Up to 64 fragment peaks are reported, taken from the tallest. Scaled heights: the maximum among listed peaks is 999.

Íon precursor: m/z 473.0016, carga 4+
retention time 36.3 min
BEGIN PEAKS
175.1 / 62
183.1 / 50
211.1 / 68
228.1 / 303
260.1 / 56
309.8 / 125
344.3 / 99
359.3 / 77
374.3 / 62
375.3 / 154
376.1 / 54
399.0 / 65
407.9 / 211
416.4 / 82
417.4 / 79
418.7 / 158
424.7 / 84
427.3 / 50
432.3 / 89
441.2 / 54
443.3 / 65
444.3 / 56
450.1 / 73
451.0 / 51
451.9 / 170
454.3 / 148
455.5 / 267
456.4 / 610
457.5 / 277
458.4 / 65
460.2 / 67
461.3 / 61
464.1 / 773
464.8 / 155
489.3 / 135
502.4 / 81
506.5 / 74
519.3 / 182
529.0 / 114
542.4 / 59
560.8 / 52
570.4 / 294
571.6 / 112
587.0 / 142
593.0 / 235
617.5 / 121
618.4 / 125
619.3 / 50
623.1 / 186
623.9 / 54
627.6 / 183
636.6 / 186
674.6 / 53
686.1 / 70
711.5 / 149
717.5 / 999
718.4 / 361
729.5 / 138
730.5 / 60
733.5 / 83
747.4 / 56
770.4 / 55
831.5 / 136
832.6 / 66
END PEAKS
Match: RVGGATYQVPIEVSQER (prob. 99%)
Mods: none
Theoretical neutral mass: 1887.9803 Da
Explained intensity: 21%
Bonds covered: 9 of 16
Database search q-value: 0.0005
Measured neutral mass: 1887.977 Da
Peak labels:
BEGIN PEAKS
175.1 / 62 <y1>
183.1 / 50 <?>
211.1 / 68 <?>
228.1 / 303 <a2>
260.1 / 56 <y4^2>
309.8 / 125 <y5^2>
344.3 / 99 <?>
359.3 / 77 <?>
374.3 / 62 <?>
375.3 / 154 <?>
376.1 / 54 <?>
399.0 / 65 <?>
407.9 / 211 <?>
416.4 / 82 <?>
417.4 / 79 <?>
418.7 / 158 <?>
424.7 / 84 <?>
427.3 / 50 <?>
432.3 / 89 <y3>
441.2 / 54 <b5>
443.3 / 65 <?>
444.3 / 56 <?>
450.1 / 73 <?>
451.0 / 51 <?>
451.9 / 170 <?>
454.3 / 148 <?>
455.5 / 267 <?>
456.4 / 610 <?>
457.5 / 277 <?>
458.4 / 65 <?>
460.2 / 67 <?>
461.3 / 61 <?>
464.1 / 773 <?>
464.8 / 155 <?>
489.3 / 135 <?>
502.4 / 81 <?>
506.5 / 74 <?>
519.3 / 182 <y4>
529.0 / 114 <y9^2>
542.4 / 59 <b6>
560.8 / 52 <?>
570.4 / 294 <?>
571.6 / 112 <?>
587.0 / 142 <?>
593.0 / 235 <y10^2>
617.5 / 121 <?>
618.4 / 125 <y5>
619.3 / 50 <y5+i>
623.1 / 186 <?>
623.9 / 54 <?>
627.6 / 183 <?>
636.6 / 186 <b12^2>
674.6 / 53 <y11^2>
686.1 / 70 <b13^2>
711.5 / 149 <?>
717.5 / 999 <?>
718.4 / 361 <?>
729.5 / 138 <b14^2>
730.5 / 60 <?>
733.5 / 83 <?>
747.4 / 56 <y6>
770.4 / 55 <?>
831.5 / 136 <?>
832.6 / 66 <?>
END PEAKS

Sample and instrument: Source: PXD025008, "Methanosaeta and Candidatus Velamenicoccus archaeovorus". Recorded for this sample: run type: fraction series; organism: Methanosaeta and Candidatus Velamenicoccus archaeovorus (enrichment culture); material: cells; medium: methanogenic medium with limonene as carbon source; fraction: gel slice 10. Digestion of the proteins employed trypsin. Spectra were acquired by CID fragmentation; the instrument was LTQ Orbitrap Velos. Fragment masses are of low resolution, good to about 0.5 m/z.